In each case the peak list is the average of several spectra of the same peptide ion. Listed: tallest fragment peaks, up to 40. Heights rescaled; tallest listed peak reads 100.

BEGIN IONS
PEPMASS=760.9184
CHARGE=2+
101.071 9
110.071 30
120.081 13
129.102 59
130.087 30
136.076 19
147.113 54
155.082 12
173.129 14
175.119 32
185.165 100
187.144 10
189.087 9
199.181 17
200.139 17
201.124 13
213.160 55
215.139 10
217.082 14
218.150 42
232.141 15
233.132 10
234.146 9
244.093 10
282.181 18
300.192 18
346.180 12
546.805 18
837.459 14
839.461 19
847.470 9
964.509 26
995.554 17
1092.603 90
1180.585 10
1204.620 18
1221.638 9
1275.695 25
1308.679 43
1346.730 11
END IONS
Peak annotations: y1 (147.113), y2 (218.150), y13 (1221.638), y14 (1308.679), b2 (213.160), b3 (300.192), b13 (1204.620), y1-18 (129.102), y1-17 (130.087), y2-18 (200.139), y2-17 (201.124), b3-18 (282.181), a2 (185.165), int(PG) (155.082), int(TI-28) (187.144), int(TI) (215.139)
Best hit: LVSEPGVGTIATGVAK, carrying a sodium ion in place of a proton (+21.982 Da) at an undetermined site (confidence 0.90)

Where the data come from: Organism of origin: Escherichia coli. How were the ions fragmented? By HCD.